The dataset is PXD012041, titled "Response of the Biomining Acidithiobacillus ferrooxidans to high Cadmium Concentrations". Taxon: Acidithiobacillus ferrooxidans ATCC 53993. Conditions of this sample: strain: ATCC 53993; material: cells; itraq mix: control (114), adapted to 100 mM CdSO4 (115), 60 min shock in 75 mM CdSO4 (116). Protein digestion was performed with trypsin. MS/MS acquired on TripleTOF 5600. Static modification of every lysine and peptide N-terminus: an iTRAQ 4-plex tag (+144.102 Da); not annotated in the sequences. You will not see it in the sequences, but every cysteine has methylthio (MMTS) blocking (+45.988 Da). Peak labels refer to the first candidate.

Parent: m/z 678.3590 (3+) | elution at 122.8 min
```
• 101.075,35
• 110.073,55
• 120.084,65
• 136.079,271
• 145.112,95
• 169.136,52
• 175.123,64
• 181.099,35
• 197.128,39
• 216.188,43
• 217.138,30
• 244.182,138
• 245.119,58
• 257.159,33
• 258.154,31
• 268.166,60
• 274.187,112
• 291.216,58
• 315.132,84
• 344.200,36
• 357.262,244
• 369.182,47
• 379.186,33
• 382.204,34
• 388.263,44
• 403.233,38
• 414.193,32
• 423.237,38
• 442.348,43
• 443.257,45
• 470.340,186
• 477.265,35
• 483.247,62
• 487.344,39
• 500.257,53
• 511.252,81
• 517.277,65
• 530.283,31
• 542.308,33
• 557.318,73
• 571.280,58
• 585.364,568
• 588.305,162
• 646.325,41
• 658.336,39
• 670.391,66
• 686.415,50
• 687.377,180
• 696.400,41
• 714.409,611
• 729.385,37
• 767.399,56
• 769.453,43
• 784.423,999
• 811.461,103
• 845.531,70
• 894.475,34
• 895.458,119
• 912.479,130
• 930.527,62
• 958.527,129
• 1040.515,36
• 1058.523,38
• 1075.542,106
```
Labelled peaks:
274.19 → y2 +VR
403.23 → y3 +E
517.28 → y4 +N
588.31 → y5 +A
687.38 → y6 +V
784.42 → y7 +P
912.48 → y8 +Q
1075.54 → y9 +Y
895.46 → y15^2
244.18 → b1 +V
357.26 → b2 +L
470.34 → b3 +I
585.36 → b4 +D
714.41 → b5 +E
811.46 → b6 +P
958.53 → b7 +F
257.16 → y2-NH3
571.28 → y5-NH3
767.40 → y7-NH3
894.48 → y8-H2O
1058.52 → y9-NH3
696.40 → b5-H2O
442.35 → a3
686.42 → a5
197.13 → int. PV
268.17 → int. PVA
382.20 → int. PVAN
414.19 → int. VANE
136.08 → immonium Y
Top candidate: VLIDEPFYQPVANEVR
Est. probability: 0.99
Not ruled out: none
PTMs: only the fixed ones
Chemical formula: C91[13C]3H145N22[15N]O27
Theoretical neutral mass: 2032.0751 Da
Share of listed intensity explained: 73%
Bond coverage: 14 of 15
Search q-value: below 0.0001
Protein match: CbbQ/NirQ/NorQ/GpvN family protein (DN052_09035, A0A2W1KMM8)
Taxon: Acidithiobacillus ferrooxidans
Precursor neutral mass: 2032.055 Da
Residues the ladder does not order: V15-R16